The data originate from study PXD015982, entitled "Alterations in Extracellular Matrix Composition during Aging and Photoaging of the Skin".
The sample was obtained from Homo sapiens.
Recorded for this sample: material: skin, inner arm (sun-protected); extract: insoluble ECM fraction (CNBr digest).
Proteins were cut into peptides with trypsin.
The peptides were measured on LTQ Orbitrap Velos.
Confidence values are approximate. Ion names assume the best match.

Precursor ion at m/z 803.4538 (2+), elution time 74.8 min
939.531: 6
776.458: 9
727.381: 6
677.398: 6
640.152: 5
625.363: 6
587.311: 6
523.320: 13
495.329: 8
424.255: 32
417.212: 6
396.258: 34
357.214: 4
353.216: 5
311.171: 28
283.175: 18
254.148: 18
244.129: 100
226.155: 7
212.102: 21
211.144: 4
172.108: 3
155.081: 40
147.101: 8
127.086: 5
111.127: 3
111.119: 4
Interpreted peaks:
244.129: y3 +PGA
357.214: y4 +L
254.148: b3 +VPG
353.216: b4 +V
523.320: b6 +GL
677.398: b8 +PG
776.458: b9 +V
939.531: b10 +Y
226.155: a3
495.329: a6
127.086: internal-PG-CO
155.081: internal-PG
211.144: internal-LP
212.102: internal-PGG
311.171: internal-PGVG
417.212: internal-PGVY
424.255: internal-PGVGL
Peptide: VPGVGLPGVYPGGVLPGA
Probability: 90%
Mods: none
Monoisotopic mass: 1604.8926 Da
Precursor error: +0.3 ppm
Explained intensity: 77%
Bond coverage: 8 of 17
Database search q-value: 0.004
Source protein: Elastin (ELN, P15502)
Position in protein: 141-158
Species: Homo sapiens
Stretches of unproven order: V1-G3, G5-L6, P7-G8, P11-V14, P16-A18